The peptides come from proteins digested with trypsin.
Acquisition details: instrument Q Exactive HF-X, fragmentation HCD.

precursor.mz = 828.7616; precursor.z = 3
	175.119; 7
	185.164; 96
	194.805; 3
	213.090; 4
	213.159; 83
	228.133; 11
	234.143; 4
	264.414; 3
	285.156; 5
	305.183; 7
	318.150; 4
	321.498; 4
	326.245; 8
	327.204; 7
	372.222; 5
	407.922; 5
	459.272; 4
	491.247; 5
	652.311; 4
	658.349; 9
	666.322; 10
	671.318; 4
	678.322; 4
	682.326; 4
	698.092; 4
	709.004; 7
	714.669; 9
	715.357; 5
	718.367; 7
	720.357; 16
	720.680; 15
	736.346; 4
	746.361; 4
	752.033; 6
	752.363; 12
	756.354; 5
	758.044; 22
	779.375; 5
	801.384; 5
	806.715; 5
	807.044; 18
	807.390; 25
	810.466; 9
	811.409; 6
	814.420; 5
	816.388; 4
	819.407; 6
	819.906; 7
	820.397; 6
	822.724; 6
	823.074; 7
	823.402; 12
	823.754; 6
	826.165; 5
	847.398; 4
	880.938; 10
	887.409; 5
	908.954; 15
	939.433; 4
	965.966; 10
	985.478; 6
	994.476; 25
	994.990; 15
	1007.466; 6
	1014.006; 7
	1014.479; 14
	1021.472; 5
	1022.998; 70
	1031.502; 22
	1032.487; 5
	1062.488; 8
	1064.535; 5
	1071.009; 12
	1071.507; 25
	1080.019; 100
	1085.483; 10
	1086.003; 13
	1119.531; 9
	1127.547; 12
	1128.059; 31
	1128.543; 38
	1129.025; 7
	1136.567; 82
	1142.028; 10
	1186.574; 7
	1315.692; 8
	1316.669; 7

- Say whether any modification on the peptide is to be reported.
  No.

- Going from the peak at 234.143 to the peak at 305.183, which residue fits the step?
  Delta = 71.040; match: alanine (A) (residue mass 71.037).

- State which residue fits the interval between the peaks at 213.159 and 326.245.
  Here the gap is 113.086, a match for leucine or isoleucine (L/I) with its residue mass of 113.084.

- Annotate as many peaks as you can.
  185.164 is a2, 213.159 is b2, 228.133 is internal IN, 234.143 is y2, 285.156 is internal ING, 305.183 is y3, 326.245 is b3, 327.204 is internal VIN, 491.247 is y5, 658.349 is y12^2, 718.367 is y7, 758.044 is y22^3, 823.074 is precursor-17^3, 823.402 is precursor-17^3 isotope, 908.954 is y17^2, 965.966 is y18^2, 985.478 is y19-18^2, 994.476 is y19^2, 1014.006 is y20-18^2, 1014.479 is y10-17, 1022.998 is y20^2, 1031.502 is y10, 1071.009 is y21-18^2, 1071.507 is y21-17^2, 1080.019 is y21^2, 1127.547 is y22-18^2, 1128.059 is y22-17^2, 1136.567 is y22^2, 1315.692 is y12

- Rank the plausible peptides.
  LVINGGNGTVEDRKPSELNGEASK, probability 0.99